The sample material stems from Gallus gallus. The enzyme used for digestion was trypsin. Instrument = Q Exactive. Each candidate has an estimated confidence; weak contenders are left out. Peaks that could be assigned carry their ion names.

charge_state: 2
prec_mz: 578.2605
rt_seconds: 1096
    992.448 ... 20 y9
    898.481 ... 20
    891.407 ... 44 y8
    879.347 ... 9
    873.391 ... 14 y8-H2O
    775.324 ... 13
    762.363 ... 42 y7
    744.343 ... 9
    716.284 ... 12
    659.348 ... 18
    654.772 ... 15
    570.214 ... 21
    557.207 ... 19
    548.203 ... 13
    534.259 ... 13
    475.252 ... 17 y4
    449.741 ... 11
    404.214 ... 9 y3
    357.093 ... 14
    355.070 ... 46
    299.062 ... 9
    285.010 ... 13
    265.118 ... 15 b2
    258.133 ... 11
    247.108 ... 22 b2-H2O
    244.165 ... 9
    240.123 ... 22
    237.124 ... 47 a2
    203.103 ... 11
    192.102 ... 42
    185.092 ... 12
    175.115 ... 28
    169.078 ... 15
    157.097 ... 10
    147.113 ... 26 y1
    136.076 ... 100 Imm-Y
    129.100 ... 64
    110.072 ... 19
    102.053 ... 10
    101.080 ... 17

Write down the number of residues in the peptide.
The peptide is 10 residues long.

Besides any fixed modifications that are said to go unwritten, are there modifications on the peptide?
No.

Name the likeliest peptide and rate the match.
YTEGTEAQEK
Conf.: firm

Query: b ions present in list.
b2.